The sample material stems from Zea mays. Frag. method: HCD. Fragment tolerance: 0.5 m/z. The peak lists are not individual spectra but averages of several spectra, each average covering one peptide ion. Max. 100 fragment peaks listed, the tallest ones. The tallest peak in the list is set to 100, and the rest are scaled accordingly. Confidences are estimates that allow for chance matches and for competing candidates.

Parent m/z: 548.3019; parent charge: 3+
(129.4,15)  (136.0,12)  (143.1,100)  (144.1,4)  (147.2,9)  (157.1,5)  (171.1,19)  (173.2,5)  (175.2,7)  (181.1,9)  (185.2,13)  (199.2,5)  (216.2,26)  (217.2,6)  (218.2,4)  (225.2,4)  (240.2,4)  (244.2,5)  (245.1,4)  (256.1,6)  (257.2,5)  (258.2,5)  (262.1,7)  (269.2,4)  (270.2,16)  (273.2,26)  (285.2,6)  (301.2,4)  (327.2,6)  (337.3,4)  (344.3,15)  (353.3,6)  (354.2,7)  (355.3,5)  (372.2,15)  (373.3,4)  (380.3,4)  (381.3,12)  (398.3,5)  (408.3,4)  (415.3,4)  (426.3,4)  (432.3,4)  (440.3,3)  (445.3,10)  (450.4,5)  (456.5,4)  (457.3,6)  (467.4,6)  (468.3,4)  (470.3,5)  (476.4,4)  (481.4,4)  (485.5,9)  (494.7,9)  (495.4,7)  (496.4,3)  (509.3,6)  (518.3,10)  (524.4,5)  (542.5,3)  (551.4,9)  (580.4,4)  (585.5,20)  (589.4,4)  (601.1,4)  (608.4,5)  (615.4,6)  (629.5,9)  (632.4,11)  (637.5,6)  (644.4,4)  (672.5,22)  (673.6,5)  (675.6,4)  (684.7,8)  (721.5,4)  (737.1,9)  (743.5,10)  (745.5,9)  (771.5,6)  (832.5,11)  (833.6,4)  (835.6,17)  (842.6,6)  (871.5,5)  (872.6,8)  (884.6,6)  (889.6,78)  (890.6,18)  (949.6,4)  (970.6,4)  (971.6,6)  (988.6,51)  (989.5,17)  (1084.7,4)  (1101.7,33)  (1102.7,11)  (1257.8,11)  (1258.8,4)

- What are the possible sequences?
  GISQGVIVGSLNHYAK
Est. probability: 0.99
Alternative assignments: none found

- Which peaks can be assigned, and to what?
  a2+ 143.1 | y1+ 147.2 | b2+ 171.1 | b3+ 258.2 | y3+ 381.3 | b5-NH3+ 426.3 | y8++ 445.3 | y9++ 494.7 | y4+ 518.3 | b6-H2O+ 524.4 | y10++ 551.4 | y12++ 629.5 | y5+ 632.4 | b7-H2O+ 637.5 | y14++ 737.1 | y6+ 745.5 | y7+ 832.5 | y7+ isotope 833.6 | y8+ 889.6 | y8+ isotope 890.6 | y9-H2O+ 970.6 | y9+ 988.6 | y9+ isotope 989.5 | y10+ 1101.7 | y10+ isotope 1102.7 | y12+ 1257.8 | y12+ isotope 1258.8

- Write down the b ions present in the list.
  b2 and b3.

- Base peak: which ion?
  The ion observed at m/z 143.1 is a2+. It represents the first 2 residues (GI), charge 1+, minus CO.

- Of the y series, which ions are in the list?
  y1, y3, y4, y5, y6, y7, y8, y9, y10, y12 and y14.